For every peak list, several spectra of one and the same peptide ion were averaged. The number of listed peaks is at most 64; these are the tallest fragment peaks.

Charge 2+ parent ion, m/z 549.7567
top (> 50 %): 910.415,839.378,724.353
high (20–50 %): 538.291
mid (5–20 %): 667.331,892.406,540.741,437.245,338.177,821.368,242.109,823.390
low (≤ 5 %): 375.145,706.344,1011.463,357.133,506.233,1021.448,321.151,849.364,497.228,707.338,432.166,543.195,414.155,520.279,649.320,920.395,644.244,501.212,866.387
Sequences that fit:
1. STADGETVYR - 99%
Calculated monoisotopic mass: 1097.4989 Da
Matched intensity: 96%
Stretches of unproven order: Y9-R10
Peak identities: {"y8": 910.415, "y7": 839.378, "y6": 724.353, "y4": 538.291, "y5": 667.331, "y8-H2O": 892.406, "precursor-H2O²⁺": 540.741, "y3": 437.245, "y2": 338.177, "y7-H2O": 821.368, "b3-H2O": 242.109, "b4": 375.145, "y6-H2O": 706.344, "y9": 1011.463, "b4-H2O": 357.133, "y9²⁺": 506.233, "y2-NH3": 321.151, "y9-H2O²⁺": 497.228, "y6-H2O isotope": 707.338, "b5": 432.166, "b6-H2O": 543.195, "b5-H2O": 414.155, "y4-H2O": 520.279, "y5-H2O": 649.320, "b7-H2O": 644.244}

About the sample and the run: Organism(s): Zea mays. Peptide fragmentation: CID.